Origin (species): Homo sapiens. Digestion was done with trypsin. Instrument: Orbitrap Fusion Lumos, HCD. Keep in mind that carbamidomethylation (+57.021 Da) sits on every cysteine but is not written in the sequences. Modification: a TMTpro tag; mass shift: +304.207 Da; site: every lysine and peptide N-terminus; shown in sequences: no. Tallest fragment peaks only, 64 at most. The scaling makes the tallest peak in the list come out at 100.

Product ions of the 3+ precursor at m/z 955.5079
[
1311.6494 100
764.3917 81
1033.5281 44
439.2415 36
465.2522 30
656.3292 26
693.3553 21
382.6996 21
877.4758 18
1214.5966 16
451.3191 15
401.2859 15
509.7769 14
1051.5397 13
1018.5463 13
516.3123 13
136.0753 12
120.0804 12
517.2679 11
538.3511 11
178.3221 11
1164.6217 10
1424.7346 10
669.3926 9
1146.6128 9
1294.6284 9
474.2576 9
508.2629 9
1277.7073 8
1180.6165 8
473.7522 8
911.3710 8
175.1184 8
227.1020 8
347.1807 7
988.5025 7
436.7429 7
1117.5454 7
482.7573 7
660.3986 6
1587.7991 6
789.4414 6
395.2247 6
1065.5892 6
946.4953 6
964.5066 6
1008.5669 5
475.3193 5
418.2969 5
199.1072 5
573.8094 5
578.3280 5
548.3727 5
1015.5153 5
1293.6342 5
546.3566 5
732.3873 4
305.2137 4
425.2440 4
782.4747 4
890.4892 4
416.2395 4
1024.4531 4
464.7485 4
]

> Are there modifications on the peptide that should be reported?
Nope.

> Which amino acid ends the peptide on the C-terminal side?
It is arginine (R).

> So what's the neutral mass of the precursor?
The calculation (m/z − 1.00728) × 3 returns 2863.502 Da.

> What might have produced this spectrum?
CLDAISSLLYLPPEQQTDDLLR, confident

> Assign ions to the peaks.
- imm. Y, 136.0753
- y1, 175.1184
- internal PE-CO, 199.1072
- internal PE, 227.1020
- whole tag, 305.2137
- y3, 401.2859
- y4, 516.3123
- b2, 578.3280
- y11++, 656.3292
- b3, 693.3553
- y6, 732.3873
- b4, 764.3917
- b5, 877.4758
- b6-H2O, 946.4953
- b6, 964.5066
- y8, 988.5025
- b7-H2O, 1033.5281
- b7, 1051.5397
- y9, 1117.5454
- b8-H2O, 1146.6128
- b8, 1164.6217
- y10, 1214.5966
- b9, 1277.7073
- y11-H2O, 1293.6342
- y11-NH3, 1294.6284
- y11, 1311.6494
- y12, 1424.7346
- y13, 1587.7991